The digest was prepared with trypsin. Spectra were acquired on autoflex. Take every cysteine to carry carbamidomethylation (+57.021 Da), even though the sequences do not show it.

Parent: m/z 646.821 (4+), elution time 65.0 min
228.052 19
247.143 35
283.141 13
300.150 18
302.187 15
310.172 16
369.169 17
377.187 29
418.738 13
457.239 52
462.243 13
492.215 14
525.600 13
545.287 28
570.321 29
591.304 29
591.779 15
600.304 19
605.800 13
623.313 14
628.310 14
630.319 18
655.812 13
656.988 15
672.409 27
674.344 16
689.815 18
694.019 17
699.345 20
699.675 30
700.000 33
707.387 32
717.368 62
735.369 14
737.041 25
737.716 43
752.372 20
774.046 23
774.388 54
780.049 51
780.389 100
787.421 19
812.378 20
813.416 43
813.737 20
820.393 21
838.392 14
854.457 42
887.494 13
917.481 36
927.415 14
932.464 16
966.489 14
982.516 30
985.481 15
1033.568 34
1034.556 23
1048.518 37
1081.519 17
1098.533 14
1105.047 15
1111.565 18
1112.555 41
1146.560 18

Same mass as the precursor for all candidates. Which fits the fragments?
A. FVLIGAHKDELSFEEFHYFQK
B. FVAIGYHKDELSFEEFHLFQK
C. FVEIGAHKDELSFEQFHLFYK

FVEIGAHKDELSFEQFHLFYK, choice C. Matched ions (b and y): 2 for A, 3 for B and 13 for C.

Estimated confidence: 0.99
Explained peaks: [(310.172, "y2+"), (457.239, "y3+"), (570.321, "y4+"), (707.387, "y5+"), (854.457, "y6+"), (982.516, "y7+"), (1111.565, "y8+"), (1048.518, "y17++"), (699.345, "y17+++"), (1105.047, "y18++"), (737.041, "y18+++"), (780.049, "y19+++"), (247.143, "b2+"), (545.287, "int FHLF"), (699.675, "y17+++ iso1"), (780.389, "y19+++ iso1")]